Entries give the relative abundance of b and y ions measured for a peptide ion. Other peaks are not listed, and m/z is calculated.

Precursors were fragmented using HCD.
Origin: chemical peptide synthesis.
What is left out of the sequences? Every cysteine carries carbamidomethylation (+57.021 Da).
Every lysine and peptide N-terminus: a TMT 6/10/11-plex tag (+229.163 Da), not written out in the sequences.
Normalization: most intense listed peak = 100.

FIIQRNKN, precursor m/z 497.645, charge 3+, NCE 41
133.061 3 y1
377.239 51 b1
444.287 20 b5 2+
490.323 100 b2
501.308 9 b6 2+
557.848 8 y7 2+
603.407 45 b3
604.362 15 y3
731.465 14 b4
1001.609 8 b6

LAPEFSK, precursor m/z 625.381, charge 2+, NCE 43
343.254 100 b1
376.276 24 y1
414.291 65 b2
454.258 2 y6 2+
463.308 29 y2
511.344 2 b3
610.376 31 y3
640.387 15 b4
739.419 10 y4
787.455 6 b5
836.472 66 y5
874.487 3 b6
907.509 26 y6

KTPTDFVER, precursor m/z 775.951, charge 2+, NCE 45
175.119 100 y1
304.162 7 y2
403.230 7 y3
443.792 5 b4 2+
501.305 86 b5 2+
550.298 86 y4
574.839 6 b6 2+
587.428 26 b1
665.325 6 y5
688.476 10 b2
863.426 11 y7
964.473 3 y8
1001.603 20 b5
1148.672 3 b6

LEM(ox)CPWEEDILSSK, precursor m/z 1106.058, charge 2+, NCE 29
343.254 51 b1
376.276 59 y1
463.308 41 y2
472.297 51 b2
550.340 80 y3
619.332 44 b3
663.424 56 y4
776.508 100 y5
779.363 54 b4
891.535 39 y6
1020.577 51 y7
1062.495 12 b6
1149.620 27 y8
1191.538 29 b7
1432.752 90 y10
1435.607 61 b9
1548.691 12 b10
1592.783 32 y11
1661.775 15 b11
1739.818 32 y12

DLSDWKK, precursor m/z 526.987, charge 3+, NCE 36
345.197 25 b1
367.270 4 y2 2+
376.276 19 y1
458.281 7 b2
460.310 100 y3 2+
517.824 4 y4 2+
545.313 6 b3
561.340 10 y5 2+
602.342 7 b6 2+
617.882 25 y6 2+
660.340 66 b4
733.534 2 y2
846.419 3 b5
1121.672 1 y5

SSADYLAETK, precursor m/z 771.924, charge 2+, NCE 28
317.202 15 b1
376.276 23 y1
404.234 10 b2
475.271 14 b3
477.323 42 y2
590.298 100 b4
606.366 22 y3
677.403 36 y4
753.362 26 b5
790.487 20 y5
866.446 26 b6
937.483 14 b7
953.551 67 y6
1066.525 25 b8
1068.578 11 y7
1139.615 7 y8
1167.573 7 b9
1226.647 10 y9

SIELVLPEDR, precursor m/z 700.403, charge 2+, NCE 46
175.119 80 y1
290.146 33 y2
317.202 41 b1
419.188 2 y3
430.286 19 b2
516.241 21 y4
559.329 100 b3
629.325 8 y5
672.413 60 b4
728.394 4 y6
771.481 18 b5
841.478 7 y7
884.565 2 b6
970.520 3 y8
1083.604 2 y9
1225.688 1 b9

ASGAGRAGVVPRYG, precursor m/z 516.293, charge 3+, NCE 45
239.103 22 y2
301.207 27 b1
365.214 12 b6 2+
388.239 18 b2
395.204 8 y3
429.243 25 b8 2+
445.261 54 b3
478.777 72 b9 2+
492.257 70 y4
516.291 100 y10 2+
528.312 35 b10 2+
573.319 26 b5
576.838 10 b11 2+
580.320 6 y12 2+
591.325 39 y5
623.836 10 y13 2+
690.393 14 y6
747.415 47 y7
818.452 55 y8
956.547 6 b9

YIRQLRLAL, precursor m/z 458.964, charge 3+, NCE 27
132.102 97 y1
203.139 48 y2
331.713 100 b3 2+
393.234 41 b1
395.742 45 b4 2+
435.288 21 y7 2+
452.284 17 b5 2+
472.324 28 y4
506.318 21 b2
585.408 55 y5
713.467 62 y6

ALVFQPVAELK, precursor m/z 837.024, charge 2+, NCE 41
301.207 80 b1
376.276 34 y1
414.291 100 b2
489.360 27 y2
513.360 72 b3
618.402 13 y3
660.428 30 b4
689.440 18 y4
788.487 26 b5
885.561 29 y6
984.608 2 b7
1013.619 2 y7
1055.645 1 b8
1160.688 3 y8
1184.688 1 b9

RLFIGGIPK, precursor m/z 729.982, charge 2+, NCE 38
376.276 14 y1
386.271 24 b1
437.279 3 b6 2+
473.328 100 y2
493.821 2 b7 2+
499.355 3 b2
542.347 2 b8 2+
586.413 3 y3
643.434 6 y4
646.424 4 b3
700.456 17 y5
759.508 3 b4
813.540 7 y6
816.529 2 b5
873.551 9 b6
960.608 4 y7
986.635 12 b7
1073.692 7 y8
1083.688 2 b8